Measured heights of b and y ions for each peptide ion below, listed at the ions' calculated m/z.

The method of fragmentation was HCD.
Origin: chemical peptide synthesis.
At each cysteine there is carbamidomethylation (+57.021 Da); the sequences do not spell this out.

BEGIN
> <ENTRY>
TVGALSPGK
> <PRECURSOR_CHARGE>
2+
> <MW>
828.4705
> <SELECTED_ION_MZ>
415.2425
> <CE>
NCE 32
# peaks
728.430, 2% [y8]
629.362, 66% [y7]
572.340, 4% [y6]
501.303, 5% [y5]
388.219, 24% [y4]
364.719, 1% [y8++]
329.182, 7% [b4]
301.187, 100% [y3]
258.145, 5% [b3]
251.155, 1% [y5++]
204.134, 9% [y2]
201.123, 24% [b2]
147.113, 6% [y1]
END

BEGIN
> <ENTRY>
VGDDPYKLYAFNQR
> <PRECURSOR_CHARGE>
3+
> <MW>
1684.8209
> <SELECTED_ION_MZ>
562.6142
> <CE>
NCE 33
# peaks
1299.684, 2% [y10]
1202.632, 6% [y9]
1122.547, 2% [b10]
1051.510, 2% [b9]
1039.568, 21% [y8]
911.473, 65% [y7]
888.446, 14% [b8]
798.389, 90% [y6]
793.884, 100% [y13++]
775.362, 10% [b7]
765.373, 16% [y12++]
756.362, 1% [b13++]
707.859, 21% [y11++]
650.346, 79% [y10++]
647.267, 7% [b6]
635.326, 85% [y5]
601.819, 8% [y9++]
564.289, 53% [y4]
520.288, 23% [y8++]
484.204, 3% [b5]
444.727, 1% [b8++]
417.220, 30% [y3]
399.698, 1% [y6++]
387.151, 19% [b4]
318.167, 1% [y5++]
303.178, 8% [y2]
282.648, 3% [y4++]
272.124, 17% [b3]
209.114, 1% [y3++]
175.119, 11% [y1]
157.097, 30% [b2]
END

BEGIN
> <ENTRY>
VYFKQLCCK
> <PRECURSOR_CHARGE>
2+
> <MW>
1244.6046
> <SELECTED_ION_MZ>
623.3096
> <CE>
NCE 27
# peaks
1146.543, 8% [y8]
1099.506, 4% [b8]
983.480, 83% [y7]
939.476, 7% [b7]
836.412, 49% [y6]
779.445, 9% [b6]
708.317, 52% [y5]
666.361, 9% [b5]
580.258, 27% [y4]
573.775, 89% [y8++]
550.257, 1% [b8++]
538.302, 4% [b4]
492.244, 100% [y7++]
467.174, 26% [y3]
418.710, 14% [y6++]
410.207, 12% [b3]
307.143, 21% [y2]
263.139, 60% [b2]
147.113, 8% [y1]
END

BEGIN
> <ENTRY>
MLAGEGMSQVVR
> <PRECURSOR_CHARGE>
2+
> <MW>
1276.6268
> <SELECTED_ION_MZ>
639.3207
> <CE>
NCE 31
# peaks
1146.594, 8% [y11]
1033.510, 100% [y10]
962.472, 58% [y9]
905.451, 14% [y8]
776.408, 55% [y7]
719.387, 9% [y6]
690.295, 1% [b7]
588.346, 21% [y5]
573.800, 2% [y11++]
559.254, 1% [b6]
517.258, 2% [y10++]
502.233, 1% [b5]
501.314, 4% [y4]
481.740, 1% [y9++]
453.229, 1% [y8++]
388.708, 1% [y7++]
373.256, 5% [y3]
373.190, 2% [b4]
316.169, 11% [b3]
274.187, 5% [y2]
245.132, 40% [b2]
175.119, 9% [y1]
END

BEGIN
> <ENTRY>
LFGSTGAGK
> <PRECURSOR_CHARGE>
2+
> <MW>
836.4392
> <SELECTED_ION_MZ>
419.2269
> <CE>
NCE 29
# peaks
724.362, 38% [y8]
577.294, 100% [y7]
520.273, 6% [y6]
433.241, 6% [y5]
362.685, 4% [y8++]
332.193, 4% [y4]
318.181, 2% [b3]
275.171, 3% [y3]
261.160, 11% [b2]
204.134, 5% [y2]
147.113, 3% [y1]
END

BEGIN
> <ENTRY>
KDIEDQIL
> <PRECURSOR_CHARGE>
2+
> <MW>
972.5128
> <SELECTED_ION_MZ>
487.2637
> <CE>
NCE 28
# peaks
842.425, 47% [b7]
729.341, 100% [b6]
601.283, 16% [b5]
486.256, 10% [b4]
365.174, 4% [b6++]
357.213, 7% [b3]
301.145, 2% [b5++]
245.186, 12% [y2]
244.129, 3% [b2]
132.102, 51% [y1]
END

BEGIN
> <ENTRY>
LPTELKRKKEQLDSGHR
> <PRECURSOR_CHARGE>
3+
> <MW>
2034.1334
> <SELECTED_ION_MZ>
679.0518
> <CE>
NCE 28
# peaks
961.532, 42% [y16++]
941.444, 15% [y8]
931.018, 27% [b16++]
913.006, 100% [y15++]
862.489, 26% [b15++]
862.482, 26% [y14++]
812.401, 13% [y7]
797.960, 21% [y13++]
790.462, 51% [b13++]
741.418, 23% [y12++]
732.948, 20% [b12++]
684.342, 14% [y6]
677.371, 18% [y11++]
676.406, 19% [b11++]
612.377, 18% [b10++]
599.320, 4% [y10++]
571.258, 18% [y5]
547.856, 33% [b9++]
535.273, 9% [y9++]
483.808, 4% [b8++]
456.231, 54% [y4]
441.234, 11% [b4]
369.199, 5% [y3]
312.178, 2% [y2]
211.144, 14% [b2]
175.119, 25% [y1]
END

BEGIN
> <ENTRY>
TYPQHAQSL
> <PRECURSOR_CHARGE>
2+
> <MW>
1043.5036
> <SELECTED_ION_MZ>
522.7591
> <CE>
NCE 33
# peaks
943.463, 1% [y8]
913.416, 1% [b8]
826.384, 2% [b7]
780.400, 100% [y7]
698.326, 2% [b6]
683.347, 4% [y6]
627.289, 1% [b5]
555.289, 33% [y5]
472.235, 2% [y8++]
418.230, 1% [y4]
390.704, 31% [y7++]
347.193, 3% [y3]
265.118, 20% [b2]
219.134, 23% [y2]
132.102, 10% [y1]
110.071, 10% [imm(H)]
END

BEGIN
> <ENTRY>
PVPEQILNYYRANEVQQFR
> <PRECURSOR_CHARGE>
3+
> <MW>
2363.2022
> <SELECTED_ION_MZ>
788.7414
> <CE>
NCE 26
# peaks
1134.082, 1% [y18++]
1084.548, 100% [y17++]
1036.021, 8% [y16++]
991.496, 1% [y8]
971.500, 17% [y15++]
907.471, 8% [y14++]
850.929, 14% [y13++]
794.387, 10% [y12++]
779.904, 1% [b13++]
737.365, 4% [y11++]
677.373, 1% [y5]
664.366, 1% [b6]
655.834, 2% [y10++]
197.128, 18% [b2]
175.119, 1% [y1]
END

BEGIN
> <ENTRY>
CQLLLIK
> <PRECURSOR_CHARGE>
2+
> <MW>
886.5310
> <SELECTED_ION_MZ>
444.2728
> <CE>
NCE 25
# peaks
741.433, 5% [b6]
727.508, 14% [y6]
628.349, 29% [b5]
599.449, 98% [y5]
515.265, 36% [b4]
486.365, 46% [y4]
402.181, 44% [b3]
373.281, 49% [y3]
364.257, 1% [y6++]
300.228, 1% [y5++]
289.096, 71% [b2]
260.197, 56% [y2]
243.686, 1% [y4++]
147.113, 100% [y1]
END

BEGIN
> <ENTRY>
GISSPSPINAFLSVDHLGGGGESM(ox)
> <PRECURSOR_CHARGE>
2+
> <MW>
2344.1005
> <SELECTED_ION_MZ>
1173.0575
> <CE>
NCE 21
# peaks
1816.853, 15% [y18]
1735.901, 7% [b17]
1606.717, 22% [y16]
1492.674, 14% [y15]
1421.637, 17% [y14]
1370.731, 7% [b14]
1274.568, 23% [y13]
1184.631, 24% [b12]
1161.484, 52% [y12]
1144.547, 11% [y23++]
1090.535, 34% [b23++]
1088.005, 60% [y22++]
1074.452, 12% [y11]
1071.547, 14% [b11]
1047.019, 20% [b22++]
1044.489, 59% [y21++]
1000.973, 100% [y20++]
975.384, 21% [y10]
924.479, 11% [b10]
908.930, 10% [y18++]
860.357, 12% [y9]
853.441, 8% [b9]
739.398, 11% [b8]
610.214, 19% [y7]
553.192, 10% [y6]
529.262, 10% [b6]
END

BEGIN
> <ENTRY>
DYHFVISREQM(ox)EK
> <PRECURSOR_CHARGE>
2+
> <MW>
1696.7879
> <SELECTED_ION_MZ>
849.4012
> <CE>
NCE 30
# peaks
1282.646, 19% [y10]
1135.578, 34% [y9]
1036.509, 32% [y8]
923.425, 31% [y7]
791.888, 28% [y12++]
776.348, 35% [b12++]
711.827, 17% [b11++]
710.356, 64% [y11++]
662.293, 46% [b5]
563.225, 44% [b4]
416.156, 100% [b3]
147.113, 24% [y1]
END